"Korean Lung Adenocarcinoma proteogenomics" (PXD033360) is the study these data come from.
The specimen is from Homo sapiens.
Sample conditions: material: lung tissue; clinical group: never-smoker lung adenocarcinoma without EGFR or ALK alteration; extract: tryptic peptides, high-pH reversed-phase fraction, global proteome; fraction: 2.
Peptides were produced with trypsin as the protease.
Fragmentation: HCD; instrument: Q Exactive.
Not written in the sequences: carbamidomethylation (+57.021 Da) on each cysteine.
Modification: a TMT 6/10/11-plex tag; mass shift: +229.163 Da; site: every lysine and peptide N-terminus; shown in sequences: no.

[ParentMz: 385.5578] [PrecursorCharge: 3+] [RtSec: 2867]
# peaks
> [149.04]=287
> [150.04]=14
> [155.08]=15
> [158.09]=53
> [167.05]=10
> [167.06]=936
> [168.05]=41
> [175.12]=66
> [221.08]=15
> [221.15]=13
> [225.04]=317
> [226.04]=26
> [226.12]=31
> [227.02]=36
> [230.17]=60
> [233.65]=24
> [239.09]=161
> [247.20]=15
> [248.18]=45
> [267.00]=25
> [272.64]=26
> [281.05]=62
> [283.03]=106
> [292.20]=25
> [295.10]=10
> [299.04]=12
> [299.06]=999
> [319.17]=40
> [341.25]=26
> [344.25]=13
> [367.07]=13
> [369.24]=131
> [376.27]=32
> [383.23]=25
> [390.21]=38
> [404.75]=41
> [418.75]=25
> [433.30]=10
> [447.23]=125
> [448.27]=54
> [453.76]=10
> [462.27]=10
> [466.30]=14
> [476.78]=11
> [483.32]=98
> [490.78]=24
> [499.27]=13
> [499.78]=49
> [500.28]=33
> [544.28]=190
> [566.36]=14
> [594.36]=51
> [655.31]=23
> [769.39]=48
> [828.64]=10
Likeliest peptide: RPQPGASGR
Chance of being right: 0.99
Mods: only the fixed ones
Explained intensity: 20%
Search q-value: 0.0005
Source protein: Papilin (PAPLN, O95428)
Protein's organism: Homo sapiens
Precursor neutral mass: 1153.652 Da
Stretches of unproven order: none
Fragment assignments:
y1-NH3 158.09
y1 175.12
tag ion 230.17
b2-NH3 2+ 233.65
y6 2+ 272.64
y3 319.17
b5 2+ 383.23
y4 390.21
b6 2+ 418.75
y5 447.23
b7 2+ 462.27
b2-NH3 466.30
b2 483.32
b8 2+ 490.78
y6 544.28
b3-NH3 594.36
y7-NH3 655.31
y8 769.39